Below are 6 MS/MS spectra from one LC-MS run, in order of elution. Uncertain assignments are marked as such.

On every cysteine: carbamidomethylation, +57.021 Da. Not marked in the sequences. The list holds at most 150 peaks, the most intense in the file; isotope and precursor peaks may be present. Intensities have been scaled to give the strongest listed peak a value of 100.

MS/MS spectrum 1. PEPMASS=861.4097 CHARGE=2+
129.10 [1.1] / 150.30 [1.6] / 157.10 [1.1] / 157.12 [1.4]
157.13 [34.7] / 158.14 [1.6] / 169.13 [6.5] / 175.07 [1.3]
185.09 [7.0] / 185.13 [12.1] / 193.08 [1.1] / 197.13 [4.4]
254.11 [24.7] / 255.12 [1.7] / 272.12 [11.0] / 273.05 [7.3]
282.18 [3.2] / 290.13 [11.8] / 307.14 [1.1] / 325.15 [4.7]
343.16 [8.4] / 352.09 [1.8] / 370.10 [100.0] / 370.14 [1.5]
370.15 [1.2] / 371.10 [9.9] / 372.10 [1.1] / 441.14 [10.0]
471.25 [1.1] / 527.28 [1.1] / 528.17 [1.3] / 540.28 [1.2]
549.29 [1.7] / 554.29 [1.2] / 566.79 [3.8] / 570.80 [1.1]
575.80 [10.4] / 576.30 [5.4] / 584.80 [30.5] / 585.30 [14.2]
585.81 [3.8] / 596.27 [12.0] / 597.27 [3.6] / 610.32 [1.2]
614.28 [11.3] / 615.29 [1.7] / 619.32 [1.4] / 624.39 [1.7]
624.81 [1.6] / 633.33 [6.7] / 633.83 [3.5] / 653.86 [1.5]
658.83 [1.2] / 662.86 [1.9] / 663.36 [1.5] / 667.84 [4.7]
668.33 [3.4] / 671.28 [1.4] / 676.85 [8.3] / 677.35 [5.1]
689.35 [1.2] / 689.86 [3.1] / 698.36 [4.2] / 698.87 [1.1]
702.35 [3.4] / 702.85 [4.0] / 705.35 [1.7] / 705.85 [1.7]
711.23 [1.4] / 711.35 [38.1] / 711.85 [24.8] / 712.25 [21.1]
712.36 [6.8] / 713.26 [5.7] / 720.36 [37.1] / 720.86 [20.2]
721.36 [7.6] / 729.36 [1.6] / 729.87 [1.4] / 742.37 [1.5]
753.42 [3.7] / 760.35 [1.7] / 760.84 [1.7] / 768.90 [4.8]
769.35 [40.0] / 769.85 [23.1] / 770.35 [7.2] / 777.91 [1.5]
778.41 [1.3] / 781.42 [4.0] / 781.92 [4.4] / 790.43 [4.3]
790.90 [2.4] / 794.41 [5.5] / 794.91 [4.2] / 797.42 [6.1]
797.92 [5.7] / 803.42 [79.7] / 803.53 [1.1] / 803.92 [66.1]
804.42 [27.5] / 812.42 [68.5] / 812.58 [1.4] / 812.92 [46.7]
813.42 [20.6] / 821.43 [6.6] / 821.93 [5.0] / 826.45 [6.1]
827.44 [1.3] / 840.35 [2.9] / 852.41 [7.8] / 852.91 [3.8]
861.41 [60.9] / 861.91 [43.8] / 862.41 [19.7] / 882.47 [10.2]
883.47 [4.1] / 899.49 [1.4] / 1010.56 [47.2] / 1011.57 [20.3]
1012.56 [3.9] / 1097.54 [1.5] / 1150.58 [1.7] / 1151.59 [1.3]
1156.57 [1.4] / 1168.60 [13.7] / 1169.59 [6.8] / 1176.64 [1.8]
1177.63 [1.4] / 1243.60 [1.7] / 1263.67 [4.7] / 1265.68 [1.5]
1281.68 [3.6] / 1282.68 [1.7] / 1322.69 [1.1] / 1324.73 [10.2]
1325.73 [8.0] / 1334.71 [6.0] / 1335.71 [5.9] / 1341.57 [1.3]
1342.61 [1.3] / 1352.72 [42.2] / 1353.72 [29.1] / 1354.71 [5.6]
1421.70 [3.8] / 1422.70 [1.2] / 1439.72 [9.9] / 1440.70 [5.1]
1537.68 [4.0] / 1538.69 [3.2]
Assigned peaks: y2 +S[Phospho]S at 273.05; y3 +P at 370.10; y4 +A at 441.14; y5 +S at 528.17; y7 +PS at 712.25; y8 +K at 840.35; y12 at 1341.57; y12^2+ at 671.28; y14 +PV at 1537.68; y14^2+ at 769.35; b2 +AI at 185.13; b3 +P at 282.18; b7 at 753.42; b8 +E at 882.47; b9 +K at 1010.56; b12 +PSS at 1281.68; b13 +A at 1352.72; b13^2+ at 676.85; y2-98 at 175.07; y3-98 at 272.12; y3-18 at 352.09; y4-98 at 343.16; y7-98 at 614.28; y8-98 at 742.37; y12-98 at 1243.60; y14-98 at 1439.72; y14-98^2+ at 720.36; b11-18 at 1176.64; b11-17 at 1177.63; b12-18 at 1263.67; b13-18 at 1334.71; a2 at 157.13; a13 at 1324.73; prec-98^2+ at 812.42; prec-18^2+ at 852.41; prec^2+ at 861.41; int(PS-28) at 157.10; int(PV-28) at 169.13; int(PS) at 185.09; int(PV) at 197.13; a2 iso1 at 158.14; y3 iso1 at 371.10; y3 iso2 at 372.10; b13^2+ iso1 at 677.35; y7 iso1 at 713.26; y14-98^2+ iso1 at 720.86; y14-98^2+ iso2 at 721.36; y14^2+ iso1 at 769.85; y14^2+ iso2 at 770.35; prec-98^2+ iso1 at 812.92; prec-98^2+ iso2 at 813.42; prec-18^2+ iso1 at 852.91; prec^2+ iso1 at 861.91; prec^2+ iso2 at 862.41; b8 iso1 at 883.47; b9 iso1 at 1011.57; b12 iso1 at 1282.68; a13 iso1 at 1325.73; b13-18 iso1 at 1335.71; b13 iso1 at 1353.72; b13 iso2 at 1354.71; y14 iso1 at 1538.69
Possible peptides:
1. AIPVSREEKPSSAPS[Phospho]S - 0.95
2. AIPVSREEKPSSAPSS[Phospho] - 0.05
Positional isomers that this scan does not fully resolve.
PTMs: phosphorylation on S15 | Calculated mass: 1720.8033 Da | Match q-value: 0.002 | Residues the ladder does not order: A1-I2, S5-E7, P10-S11, S15-S16

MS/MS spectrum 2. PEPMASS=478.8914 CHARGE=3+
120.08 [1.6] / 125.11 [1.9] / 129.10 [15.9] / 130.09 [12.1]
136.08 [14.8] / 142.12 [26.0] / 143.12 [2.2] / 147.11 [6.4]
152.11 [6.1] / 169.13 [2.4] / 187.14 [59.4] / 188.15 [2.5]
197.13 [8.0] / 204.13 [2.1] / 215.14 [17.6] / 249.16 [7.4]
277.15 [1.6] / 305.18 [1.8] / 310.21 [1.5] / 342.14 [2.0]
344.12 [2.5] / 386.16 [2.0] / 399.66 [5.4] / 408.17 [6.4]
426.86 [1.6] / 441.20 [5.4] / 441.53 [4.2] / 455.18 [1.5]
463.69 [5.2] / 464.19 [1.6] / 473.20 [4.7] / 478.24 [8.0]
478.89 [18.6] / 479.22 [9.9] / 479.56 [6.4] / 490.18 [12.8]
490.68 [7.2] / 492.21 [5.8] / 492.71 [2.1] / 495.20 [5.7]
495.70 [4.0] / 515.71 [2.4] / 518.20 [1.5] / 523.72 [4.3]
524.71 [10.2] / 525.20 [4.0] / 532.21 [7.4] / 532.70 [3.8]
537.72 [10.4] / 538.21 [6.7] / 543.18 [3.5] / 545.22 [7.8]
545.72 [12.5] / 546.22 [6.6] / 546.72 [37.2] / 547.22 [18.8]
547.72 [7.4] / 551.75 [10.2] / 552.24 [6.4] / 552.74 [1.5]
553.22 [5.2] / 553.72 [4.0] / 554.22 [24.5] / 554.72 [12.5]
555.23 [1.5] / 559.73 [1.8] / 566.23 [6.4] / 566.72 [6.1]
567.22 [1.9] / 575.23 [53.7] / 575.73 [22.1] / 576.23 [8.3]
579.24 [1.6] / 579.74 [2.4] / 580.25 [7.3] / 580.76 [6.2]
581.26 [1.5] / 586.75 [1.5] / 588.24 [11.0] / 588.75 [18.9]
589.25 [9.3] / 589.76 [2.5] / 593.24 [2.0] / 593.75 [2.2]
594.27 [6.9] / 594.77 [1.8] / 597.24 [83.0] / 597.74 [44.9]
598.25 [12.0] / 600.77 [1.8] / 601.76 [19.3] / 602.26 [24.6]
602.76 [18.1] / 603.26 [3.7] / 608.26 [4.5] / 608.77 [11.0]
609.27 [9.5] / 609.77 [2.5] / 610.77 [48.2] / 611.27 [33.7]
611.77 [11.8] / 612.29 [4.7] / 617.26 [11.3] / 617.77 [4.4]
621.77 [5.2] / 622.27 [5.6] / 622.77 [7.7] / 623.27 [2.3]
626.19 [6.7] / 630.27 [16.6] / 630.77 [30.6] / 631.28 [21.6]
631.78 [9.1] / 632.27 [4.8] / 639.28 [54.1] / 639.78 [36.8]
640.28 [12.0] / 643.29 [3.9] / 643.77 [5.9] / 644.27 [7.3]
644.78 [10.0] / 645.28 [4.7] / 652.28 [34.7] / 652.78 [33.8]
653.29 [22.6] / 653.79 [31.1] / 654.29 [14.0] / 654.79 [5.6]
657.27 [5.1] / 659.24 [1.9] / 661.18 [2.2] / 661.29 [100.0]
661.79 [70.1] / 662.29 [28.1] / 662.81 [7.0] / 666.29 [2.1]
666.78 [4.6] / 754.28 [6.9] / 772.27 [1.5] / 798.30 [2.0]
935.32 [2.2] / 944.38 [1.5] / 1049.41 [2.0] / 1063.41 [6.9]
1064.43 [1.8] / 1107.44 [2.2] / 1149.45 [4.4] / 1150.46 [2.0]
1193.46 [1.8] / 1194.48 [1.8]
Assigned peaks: y1 +K at 147.11; y2 +G at 204.13; y3 +T at 305.18; y8 at 944.38; y9 +Y at 1107.44; y9^2+ at 554.22; y10^2+ +L at 610.77; y11^2+ +T at 661.29; y11^3+ at 441.20; b2 +IT at 215.14; y1-18 at 129.10; y1-17 at 130.09; y8-18^2+ at 463.69; y9-18^2+ at 545.22; y10-18^2+ at 601.76; y11-18^2+ at 652.28; b2-18 at 197.13; b3-18 at 310.21; a2 at 187.14; prec^3+ at 478.89; imm. F at 120.08; imm. Y at 136.08; a2 iso1 at 188.15; y11^3+ iso1 at 441.53; prec^3+ iso1 at 479.22; prec^3+ iso2 at 479.56; y9^2+ iso1 at 554.72; y9^2+ iso2 at 555.23; y10-18^2+ iso1 at 602.26; y10-18^2+ iso2 at 602.76; y10^2+ iso1 at 611.27; y10^2+ iso2 at 611.77; y11-18^2+ iso1 at 652.78; y11-18^2+ iso2 at 653.29; y11-18^2+ iso3 at 653.79; y11^2+ iso1 at 661.79; y11^2+ iso2 at 662.29
Possible peptides:
1. ITLYENPNFTGK with a calcium ion in place of two protons (+37.947 Da) (unlocalised) - 0.90

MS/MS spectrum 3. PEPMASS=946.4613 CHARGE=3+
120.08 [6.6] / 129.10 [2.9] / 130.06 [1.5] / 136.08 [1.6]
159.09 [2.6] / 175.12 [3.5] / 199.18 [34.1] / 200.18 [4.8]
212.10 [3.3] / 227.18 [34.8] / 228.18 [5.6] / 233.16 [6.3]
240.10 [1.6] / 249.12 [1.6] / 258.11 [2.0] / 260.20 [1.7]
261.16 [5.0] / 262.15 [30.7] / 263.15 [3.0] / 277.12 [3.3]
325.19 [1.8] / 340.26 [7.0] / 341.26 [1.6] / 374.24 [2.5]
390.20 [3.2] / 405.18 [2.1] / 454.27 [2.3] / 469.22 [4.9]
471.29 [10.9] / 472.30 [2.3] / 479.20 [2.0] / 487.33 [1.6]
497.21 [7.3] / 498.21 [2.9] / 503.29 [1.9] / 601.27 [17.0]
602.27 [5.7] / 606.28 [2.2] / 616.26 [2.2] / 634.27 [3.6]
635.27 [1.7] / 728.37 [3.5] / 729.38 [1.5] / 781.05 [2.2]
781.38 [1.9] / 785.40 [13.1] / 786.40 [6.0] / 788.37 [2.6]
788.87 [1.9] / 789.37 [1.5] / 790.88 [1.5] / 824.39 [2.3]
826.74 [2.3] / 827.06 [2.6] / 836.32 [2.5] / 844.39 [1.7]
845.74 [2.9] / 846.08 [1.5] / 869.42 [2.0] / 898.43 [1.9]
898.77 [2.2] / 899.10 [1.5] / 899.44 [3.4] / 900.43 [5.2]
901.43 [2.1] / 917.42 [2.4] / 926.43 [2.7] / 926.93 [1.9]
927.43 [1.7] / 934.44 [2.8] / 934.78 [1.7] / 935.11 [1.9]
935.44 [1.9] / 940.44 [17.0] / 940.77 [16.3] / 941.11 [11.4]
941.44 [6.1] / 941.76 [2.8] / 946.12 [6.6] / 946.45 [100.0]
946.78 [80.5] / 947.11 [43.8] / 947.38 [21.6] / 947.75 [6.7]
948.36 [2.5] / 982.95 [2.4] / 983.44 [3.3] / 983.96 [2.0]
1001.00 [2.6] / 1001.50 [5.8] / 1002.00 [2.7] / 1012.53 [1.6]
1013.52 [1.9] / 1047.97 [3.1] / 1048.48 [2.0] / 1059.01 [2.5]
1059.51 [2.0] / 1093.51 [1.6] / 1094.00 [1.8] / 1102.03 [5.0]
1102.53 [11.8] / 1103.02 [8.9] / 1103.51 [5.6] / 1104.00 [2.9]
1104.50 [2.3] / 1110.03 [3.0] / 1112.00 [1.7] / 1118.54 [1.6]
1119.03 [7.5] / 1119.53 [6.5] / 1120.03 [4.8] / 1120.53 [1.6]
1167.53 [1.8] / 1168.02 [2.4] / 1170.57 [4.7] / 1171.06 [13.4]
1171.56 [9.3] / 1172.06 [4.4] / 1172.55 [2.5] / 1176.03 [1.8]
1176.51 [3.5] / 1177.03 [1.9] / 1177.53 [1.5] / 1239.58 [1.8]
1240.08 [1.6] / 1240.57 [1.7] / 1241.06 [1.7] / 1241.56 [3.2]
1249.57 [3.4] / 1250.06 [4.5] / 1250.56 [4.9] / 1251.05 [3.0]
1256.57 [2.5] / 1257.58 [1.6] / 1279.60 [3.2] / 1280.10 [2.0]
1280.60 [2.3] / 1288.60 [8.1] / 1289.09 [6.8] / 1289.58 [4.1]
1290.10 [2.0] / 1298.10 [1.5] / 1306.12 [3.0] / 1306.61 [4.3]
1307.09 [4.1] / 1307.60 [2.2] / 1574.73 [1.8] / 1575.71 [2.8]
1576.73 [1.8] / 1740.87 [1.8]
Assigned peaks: y2 +LK at 260.20; y3 +N at 374.24; y4 +P at 471.29; y6 +PC at 728.37; y7 +G at 785.40; y8 +N at 899.44; y9 +L at 1012.53; y14^2+ at 788.37; y17^2+ +NFQ at 982.95; y20^2+ +EQE at 1176.03; y21^2+ +F at 1249.57; y22^2+ +I at 1306.12; b2 +II at 227.18; b3 +I at 340.26; b4 +F at 487.33; y1-18 at 129.10; y4-17 at 454.27; y16-17^2+ at 917.42; a2 at 199.18; prec-18^3+ at 940.44; int(PNL) at 325.19; int(IFE) at 390.20; int(FEQ) at 405.18; int(IIFE) at 503.29; imm. F at 120.08; a2 iso1 at 200.18; b2 iso1 at 228.18; b3 iso1 at 341.26; y4 iso1 at 472.30; y6 iso1 at 729.38; y7 iso1 at 786.40; y14^2+ iso1 at 788.87; y14^2+ iso2 at 789.37; prec-18^3+ iso1 at 940.77; prec-18^3+ iso2 at 941.11; prec-18^3+ iso3 at 941.44; y17^2+ iso1 at 983.44; y21^2+ iso1 at 1250.06; y21^2+ iso2 at 1250.56; y21^2+ iso3 at 1251.05
Possible peptides:
1. IIIFEQENFQGHSH[Oxidation]ELNGPCPNLK - 0.40
2. IIIFEQENFQGH[Oxidation]SHELNGPCPNLK - 0.30
Positional isomers that this scan does not fully resolve.

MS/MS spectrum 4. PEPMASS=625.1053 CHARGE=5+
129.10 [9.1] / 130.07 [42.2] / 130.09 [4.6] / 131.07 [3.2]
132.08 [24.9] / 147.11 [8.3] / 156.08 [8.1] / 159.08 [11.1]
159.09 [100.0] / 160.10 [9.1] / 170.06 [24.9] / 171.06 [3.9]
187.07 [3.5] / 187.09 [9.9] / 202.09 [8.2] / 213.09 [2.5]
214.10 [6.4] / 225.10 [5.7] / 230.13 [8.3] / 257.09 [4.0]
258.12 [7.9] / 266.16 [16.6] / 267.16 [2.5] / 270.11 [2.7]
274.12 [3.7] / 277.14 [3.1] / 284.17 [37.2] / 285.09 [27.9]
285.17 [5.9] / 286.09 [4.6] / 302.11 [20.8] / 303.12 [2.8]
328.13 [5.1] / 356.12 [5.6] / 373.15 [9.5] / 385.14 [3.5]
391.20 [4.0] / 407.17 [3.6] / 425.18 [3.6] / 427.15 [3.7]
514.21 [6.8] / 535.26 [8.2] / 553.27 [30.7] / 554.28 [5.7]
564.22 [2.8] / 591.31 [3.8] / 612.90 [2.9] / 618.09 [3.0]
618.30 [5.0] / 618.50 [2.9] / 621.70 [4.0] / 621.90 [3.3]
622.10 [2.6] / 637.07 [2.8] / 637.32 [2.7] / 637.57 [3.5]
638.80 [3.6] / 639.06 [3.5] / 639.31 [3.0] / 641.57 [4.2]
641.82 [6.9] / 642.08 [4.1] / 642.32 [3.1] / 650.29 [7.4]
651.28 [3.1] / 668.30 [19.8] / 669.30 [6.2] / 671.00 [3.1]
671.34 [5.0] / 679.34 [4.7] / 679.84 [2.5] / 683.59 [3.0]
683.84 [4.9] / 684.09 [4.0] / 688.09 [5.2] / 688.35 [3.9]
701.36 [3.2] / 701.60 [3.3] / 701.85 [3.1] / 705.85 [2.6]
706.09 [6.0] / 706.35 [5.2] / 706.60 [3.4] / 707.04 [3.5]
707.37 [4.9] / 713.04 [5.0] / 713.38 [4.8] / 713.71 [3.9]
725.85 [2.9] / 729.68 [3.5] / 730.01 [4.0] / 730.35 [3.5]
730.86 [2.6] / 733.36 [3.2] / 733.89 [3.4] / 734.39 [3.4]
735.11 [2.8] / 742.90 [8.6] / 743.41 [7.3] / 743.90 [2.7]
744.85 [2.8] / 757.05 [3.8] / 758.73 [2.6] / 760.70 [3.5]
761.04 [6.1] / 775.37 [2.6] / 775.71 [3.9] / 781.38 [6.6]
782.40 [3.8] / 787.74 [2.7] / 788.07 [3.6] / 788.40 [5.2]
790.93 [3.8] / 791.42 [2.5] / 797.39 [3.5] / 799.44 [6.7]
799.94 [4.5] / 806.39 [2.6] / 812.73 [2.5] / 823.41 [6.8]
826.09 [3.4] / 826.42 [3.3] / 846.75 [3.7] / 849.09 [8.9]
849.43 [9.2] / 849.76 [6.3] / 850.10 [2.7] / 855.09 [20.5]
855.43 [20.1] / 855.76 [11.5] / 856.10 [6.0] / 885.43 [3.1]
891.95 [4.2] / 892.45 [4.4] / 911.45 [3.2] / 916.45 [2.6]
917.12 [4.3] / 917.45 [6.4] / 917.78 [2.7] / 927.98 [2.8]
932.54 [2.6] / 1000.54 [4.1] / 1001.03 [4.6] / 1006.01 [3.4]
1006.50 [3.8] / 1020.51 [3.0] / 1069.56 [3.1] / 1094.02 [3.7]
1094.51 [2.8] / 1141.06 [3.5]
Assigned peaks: y1 +K at 147.11; y2 +H at 284.17; y5 +GPD at 553.27; y5^2+ at 277.14; y6 +D at 668.30; y7 +I at 781.38; y7^2+ at 391.20; y13^2+ at 742.90; y14^2+ +L at 799.44; y18^2+ at 1000.54; y19^3+ +H at 713.04; y20^3+ +H at 758.73; y21^3+ +S at 787.74; y22^3+ +N[Deamidated] at 826.09; y23^3+ +S at 855.09; y24^3+ +W at 917.12; b2 +WD at 302.11; b3 +A at 373.15; y1-18 at 129.10; y1-17 at 130.09; y2-18 at 266.16; y5-18 at 535.26; y6-18 at 650.29; y13-18^2+ at 733.89; y13-17^2+ at 734.39; y14-17^2+ at 790.93; b19-17^2+ at 1094.02; a2 at 274.12; prec-17^5+ at 621.70; int(DA-28) at 159.08; int(DA) at 187.07; int(PD) at 213.09; int(SH) at 225.10; int(AW-28) at 230.13; int(AW) at 258.12; int(DGP) at 270.11; int(DGPD) at 385.14; int(GPDH) at 407.17; int(SN[Deamidated]SH) at 427.15; imm. W at 159.09; imm. W iso1 at 160.10; y2-18 iso1 at 267.16; y2 iso1 at 285.17; b2 iso1 at 303.12; y5 iso1 at 554.28; prec-17^5+ iso1 at 621.90; prec-17^5+ iso2 at 622.10; y6 iso1 at 669.30; y19^3+ iso1 at 713.38; y13^2+ iso1 at 743.41; y13^2+ iso2 at 743.90; y21^3+ iso1 at 788.07; y21^3+ iso2 at 788.40; y14^2+ iso1 at 799.94; y22^3+ iso1 at 826.42; y23^3+ iso1 at 855.43; y23^3+ iso2 at 855.76; y23^3+ iso3 at 856.10; y24^3+ iso1 at 917.45; y24^3+ iso2 at 917.78; b19-17^2+ iso1 at 1094.51
Possible peptides:
1. WDAWSN[Deamidated]SHHSDSLLSLRPLHIDGPDHK - 0.55
2. WDAWSNSHHSDSLLSLRPLHIDGPDHK selected as M+1 - 0.30
The extra dalton could be deamidation or an isotope peak.

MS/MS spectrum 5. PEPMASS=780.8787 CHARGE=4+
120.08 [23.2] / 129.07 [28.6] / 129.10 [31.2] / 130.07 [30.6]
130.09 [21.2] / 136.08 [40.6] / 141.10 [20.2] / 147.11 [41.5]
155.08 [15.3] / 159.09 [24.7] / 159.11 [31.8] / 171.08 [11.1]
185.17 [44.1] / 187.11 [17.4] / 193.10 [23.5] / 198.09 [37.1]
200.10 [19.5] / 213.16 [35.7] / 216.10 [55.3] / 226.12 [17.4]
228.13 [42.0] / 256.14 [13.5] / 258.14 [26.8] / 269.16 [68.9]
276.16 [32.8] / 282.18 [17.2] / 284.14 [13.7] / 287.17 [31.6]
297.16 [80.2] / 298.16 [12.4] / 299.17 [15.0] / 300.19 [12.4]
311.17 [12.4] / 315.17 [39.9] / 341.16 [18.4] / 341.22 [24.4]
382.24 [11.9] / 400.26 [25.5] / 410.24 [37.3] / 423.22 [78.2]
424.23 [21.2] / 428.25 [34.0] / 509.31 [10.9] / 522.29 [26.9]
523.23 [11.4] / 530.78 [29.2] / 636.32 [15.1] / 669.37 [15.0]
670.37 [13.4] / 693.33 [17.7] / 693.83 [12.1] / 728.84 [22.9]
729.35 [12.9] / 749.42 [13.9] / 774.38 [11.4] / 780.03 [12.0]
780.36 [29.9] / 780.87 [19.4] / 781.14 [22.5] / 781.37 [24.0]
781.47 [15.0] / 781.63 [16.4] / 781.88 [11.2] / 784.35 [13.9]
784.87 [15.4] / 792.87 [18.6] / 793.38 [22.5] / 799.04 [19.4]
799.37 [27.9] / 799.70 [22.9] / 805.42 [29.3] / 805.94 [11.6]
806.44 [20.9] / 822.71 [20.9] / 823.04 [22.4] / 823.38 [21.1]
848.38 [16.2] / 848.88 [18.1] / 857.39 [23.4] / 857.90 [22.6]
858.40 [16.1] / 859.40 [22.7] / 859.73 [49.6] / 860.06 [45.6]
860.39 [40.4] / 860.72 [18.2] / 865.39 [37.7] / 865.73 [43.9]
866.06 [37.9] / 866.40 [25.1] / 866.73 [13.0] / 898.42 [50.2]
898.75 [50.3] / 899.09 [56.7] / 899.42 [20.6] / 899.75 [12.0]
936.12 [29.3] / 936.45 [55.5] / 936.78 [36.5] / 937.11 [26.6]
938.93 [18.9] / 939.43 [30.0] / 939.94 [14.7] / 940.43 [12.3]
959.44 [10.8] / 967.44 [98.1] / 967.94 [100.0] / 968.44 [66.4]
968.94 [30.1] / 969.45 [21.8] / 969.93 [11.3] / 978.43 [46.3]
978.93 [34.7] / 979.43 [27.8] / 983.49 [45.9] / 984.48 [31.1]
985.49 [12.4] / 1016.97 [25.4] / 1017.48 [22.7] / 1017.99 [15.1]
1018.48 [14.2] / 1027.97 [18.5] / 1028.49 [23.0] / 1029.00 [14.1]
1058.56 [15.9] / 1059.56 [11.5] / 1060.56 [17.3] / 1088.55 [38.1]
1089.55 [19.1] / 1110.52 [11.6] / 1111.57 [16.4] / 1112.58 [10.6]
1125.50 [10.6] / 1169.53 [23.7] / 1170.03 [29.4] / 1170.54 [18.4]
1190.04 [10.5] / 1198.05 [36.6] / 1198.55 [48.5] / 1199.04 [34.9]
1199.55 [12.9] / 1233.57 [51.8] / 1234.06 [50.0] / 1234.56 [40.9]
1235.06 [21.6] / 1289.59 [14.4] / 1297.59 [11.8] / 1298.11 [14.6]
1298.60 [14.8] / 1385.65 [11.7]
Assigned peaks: -
Possible peptides: none found

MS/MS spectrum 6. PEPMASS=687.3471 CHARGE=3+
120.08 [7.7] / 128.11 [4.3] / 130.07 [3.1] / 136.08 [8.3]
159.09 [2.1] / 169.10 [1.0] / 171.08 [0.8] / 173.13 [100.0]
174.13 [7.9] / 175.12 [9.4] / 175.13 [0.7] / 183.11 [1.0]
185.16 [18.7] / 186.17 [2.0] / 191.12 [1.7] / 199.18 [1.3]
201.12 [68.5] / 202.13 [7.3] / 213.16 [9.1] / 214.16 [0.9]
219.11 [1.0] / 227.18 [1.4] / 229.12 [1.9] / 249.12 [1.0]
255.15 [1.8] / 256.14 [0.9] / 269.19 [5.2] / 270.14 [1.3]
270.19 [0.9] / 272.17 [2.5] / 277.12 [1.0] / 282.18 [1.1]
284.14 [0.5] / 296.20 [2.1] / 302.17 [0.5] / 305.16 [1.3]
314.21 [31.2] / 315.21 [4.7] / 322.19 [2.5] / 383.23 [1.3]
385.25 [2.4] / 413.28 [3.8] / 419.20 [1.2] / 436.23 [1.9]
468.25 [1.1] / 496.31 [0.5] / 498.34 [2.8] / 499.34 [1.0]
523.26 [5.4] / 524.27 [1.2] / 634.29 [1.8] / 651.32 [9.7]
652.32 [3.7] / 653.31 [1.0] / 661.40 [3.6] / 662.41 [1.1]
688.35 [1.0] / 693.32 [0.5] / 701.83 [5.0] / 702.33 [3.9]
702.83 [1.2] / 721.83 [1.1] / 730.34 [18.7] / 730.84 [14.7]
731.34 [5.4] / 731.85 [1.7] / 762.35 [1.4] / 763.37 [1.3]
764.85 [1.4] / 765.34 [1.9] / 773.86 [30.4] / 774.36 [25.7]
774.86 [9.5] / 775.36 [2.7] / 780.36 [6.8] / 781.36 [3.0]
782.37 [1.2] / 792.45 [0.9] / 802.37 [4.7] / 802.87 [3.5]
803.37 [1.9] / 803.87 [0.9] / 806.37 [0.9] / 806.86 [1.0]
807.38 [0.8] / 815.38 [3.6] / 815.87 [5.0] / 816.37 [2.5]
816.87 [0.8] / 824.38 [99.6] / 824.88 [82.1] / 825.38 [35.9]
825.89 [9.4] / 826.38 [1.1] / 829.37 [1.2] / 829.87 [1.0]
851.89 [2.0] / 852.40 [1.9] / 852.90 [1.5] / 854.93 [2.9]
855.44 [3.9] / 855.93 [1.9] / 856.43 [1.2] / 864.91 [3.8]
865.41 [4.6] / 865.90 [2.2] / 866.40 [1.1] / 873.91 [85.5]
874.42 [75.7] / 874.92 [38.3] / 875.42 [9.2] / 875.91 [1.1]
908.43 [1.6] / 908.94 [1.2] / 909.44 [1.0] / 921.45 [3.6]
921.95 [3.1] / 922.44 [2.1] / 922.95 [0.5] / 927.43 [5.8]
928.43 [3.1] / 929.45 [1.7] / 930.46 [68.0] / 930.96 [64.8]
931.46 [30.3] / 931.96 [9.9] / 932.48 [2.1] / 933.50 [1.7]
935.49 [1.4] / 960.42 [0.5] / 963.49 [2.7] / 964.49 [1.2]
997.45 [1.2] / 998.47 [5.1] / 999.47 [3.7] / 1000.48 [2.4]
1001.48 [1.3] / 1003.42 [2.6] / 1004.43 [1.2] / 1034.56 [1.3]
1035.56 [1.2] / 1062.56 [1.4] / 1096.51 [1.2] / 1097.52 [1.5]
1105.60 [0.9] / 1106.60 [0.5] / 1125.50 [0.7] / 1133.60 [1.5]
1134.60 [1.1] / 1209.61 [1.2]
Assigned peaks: -
Possible peptides: unidentified

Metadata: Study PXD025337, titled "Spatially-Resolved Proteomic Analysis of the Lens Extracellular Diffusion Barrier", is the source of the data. This sample is of Bos taurus origin. For digestion, trypsin was used. Fragmentation: HCD; instrument: Q Exactive Plus.